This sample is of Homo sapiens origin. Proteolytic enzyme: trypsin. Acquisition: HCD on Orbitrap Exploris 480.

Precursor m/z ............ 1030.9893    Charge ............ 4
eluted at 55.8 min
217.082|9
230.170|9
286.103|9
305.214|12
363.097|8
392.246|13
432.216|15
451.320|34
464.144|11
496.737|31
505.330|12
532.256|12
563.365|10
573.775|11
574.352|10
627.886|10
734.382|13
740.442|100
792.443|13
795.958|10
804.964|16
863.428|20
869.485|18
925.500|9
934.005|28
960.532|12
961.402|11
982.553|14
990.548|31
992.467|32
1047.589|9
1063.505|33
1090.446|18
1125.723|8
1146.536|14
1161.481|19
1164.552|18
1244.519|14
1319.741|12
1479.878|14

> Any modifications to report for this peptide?
Yes: a TMTpro tag on the N-terminus, phosphorylation on S3, carbamidomethylation on C4, carbamidomethylation on C9, a TMTpro tag on K26 and a TMTpro tag on K27.

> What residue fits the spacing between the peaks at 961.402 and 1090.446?
Subtraction gives 129.044, which matches the residue mass of glutamate (E) (129.043).

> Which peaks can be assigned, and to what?
m/z 217.08: DT internal
m/z 305.21: cleaved tag
m/z 363.10: C[Carbamidomethyl]SD internal
m/z 392.25: b(1)
m/z 451.32: y(1)
m/z 464.14: TC[Carbamidomethyl]SD internal
m/z 505.33: b(2)
m/z 563.37: y(4)^2
m/z 574.35: b(3)-H3PO4
m/z 627.89: y(5)^2
m/z 734.38: b(4)-H3PO4
m/z 740.44: y(7)^2
m/z 795.96: y(8)-H2O^2
m/z 804.96: y(8)^2
m/z 863.43: b(5)-H3PO4
m/z 869.49: y(9)^2
m/z 925.50: y(10)-NH3^2
m/z 934.01: y(10)^2
m/z 961.40: b(5)
m/z 990.55: y(11)^2
m/z 992.47: b(6)-H3PO4
m/z 1063.51: b(7)-H3PO4
m/z 1090.45: b(6)
m/z 1125.72: y(4)
m/z 1161.48: b(7)
m/z 1164.55: b(8)-H3PO4
m/z 1244.52: b(8)-H2O
m/z 1479.88: y(7)

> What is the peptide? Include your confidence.
1. [TMTpro]-SIS[Phospho]C[Carbamidomethyl]EEATC[Carbamidomethyl]SDTSESILEEEPQENQK[TMTpro]K[TMTpro] 0.98

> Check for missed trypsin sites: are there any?
No cut occurred after K26, so the count is 1.

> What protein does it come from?
Unconventional prefoldin RPB5 interactor 1 (URI1, O94763), residues 440 to 466.